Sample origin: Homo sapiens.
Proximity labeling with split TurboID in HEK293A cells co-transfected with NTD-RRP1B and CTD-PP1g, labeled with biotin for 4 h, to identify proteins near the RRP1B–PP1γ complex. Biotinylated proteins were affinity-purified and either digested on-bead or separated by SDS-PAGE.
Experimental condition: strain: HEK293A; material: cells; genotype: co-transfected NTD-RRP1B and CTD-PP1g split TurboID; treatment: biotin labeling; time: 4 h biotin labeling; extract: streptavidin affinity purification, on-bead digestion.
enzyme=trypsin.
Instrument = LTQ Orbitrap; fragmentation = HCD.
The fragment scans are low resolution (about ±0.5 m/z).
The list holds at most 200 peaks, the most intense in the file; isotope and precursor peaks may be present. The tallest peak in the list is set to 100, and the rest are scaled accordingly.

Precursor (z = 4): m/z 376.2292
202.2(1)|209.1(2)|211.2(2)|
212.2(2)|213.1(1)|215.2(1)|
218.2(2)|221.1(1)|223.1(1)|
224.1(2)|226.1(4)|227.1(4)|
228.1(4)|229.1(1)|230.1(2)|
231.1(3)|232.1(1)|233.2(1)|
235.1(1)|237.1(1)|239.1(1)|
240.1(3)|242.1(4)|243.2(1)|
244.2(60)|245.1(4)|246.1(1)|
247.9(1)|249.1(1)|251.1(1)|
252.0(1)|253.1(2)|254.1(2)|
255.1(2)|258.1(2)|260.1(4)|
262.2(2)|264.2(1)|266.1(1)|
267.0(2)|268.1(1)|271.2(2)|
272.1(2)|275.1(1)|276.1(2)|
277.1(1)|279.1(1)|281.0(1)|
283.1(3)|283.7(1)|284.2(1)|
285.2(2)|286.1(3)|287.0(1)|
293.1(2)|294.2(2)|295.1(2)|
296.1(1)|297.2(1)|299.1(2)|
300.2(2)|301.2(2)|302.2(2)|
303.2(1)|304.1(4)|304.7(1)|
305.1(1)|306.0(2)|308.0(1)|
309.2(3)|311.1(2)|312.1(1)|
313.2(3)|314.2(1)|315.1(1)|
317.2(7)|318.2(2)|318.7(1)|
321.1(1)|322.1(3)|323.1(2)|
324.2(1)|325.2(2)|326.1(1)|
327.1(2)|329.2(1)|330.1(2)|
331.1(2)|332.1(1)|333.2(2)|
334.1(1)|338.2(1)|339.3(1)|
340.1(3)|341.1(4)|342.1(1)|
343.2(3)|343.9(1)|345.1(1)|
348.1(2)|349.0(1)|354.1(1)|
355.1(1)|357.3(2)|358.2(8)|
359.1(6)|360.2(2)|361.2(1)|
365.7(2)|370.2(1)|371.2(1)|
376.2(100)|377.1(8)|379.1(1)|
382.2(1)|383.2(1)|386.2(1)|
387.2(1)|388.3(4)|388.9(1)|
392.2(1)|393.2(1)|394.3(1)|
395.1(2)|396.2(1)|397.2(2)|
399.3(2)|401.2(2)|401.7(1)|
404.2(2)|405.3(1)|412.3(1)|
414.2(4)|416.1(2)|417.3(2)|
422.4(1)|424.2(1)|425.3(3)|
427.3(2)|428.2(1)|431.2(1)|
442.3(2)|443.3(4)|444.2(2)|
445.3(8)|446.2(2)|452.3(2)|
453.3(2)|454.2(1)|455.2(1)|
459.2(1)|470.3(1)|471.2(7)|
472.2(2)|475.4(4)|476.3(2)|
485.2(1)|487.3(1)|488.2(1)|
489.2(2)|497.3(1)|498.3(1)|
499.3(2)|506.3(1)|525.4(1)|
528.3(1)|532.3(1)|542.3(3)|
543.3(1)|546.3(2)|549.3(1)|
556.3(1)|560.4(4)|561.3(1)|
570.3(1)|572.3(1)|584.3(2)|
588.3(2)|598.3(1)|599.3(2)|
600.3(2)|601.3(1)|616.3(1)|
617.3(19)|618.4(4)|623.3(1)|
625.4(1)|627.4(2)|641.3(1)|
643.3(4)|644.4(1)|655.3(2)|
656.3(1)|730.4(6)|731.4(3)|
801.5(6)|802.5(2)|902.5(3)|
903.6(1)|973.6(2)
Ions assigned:
  317.2 y3 +GLK
  445.3 y4 +K
  560.4 y5 +D
  617.3 y6 +G
  730.4 y7 +L
  244.2 y7^3
  801.5 y8 +A
  902.5 y9 +T
  973.6 y10 +A
  442.3 b4
  446.2 y4 isotope
  561.3 y5 isotope
  618.4 y6 isotope
  731.4 y7 isotope
  802.5 y8 isotope
  903.6 y9 isotope
Proposed sequence: IVKTSATALGDKGLK
Posterior probability: 0.99
Close rivals: none in contention
Formula: C66H120N18O21
Monoisotopic mass: 1500.8875 Da
Precursor error: +0.1 ppm
Explained intensity: 23%
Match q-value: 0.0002
From protein: Elongin-A (ELOA, Q14241)
Species: Homo sapiens
Measured neutral mass: 1500.888 Da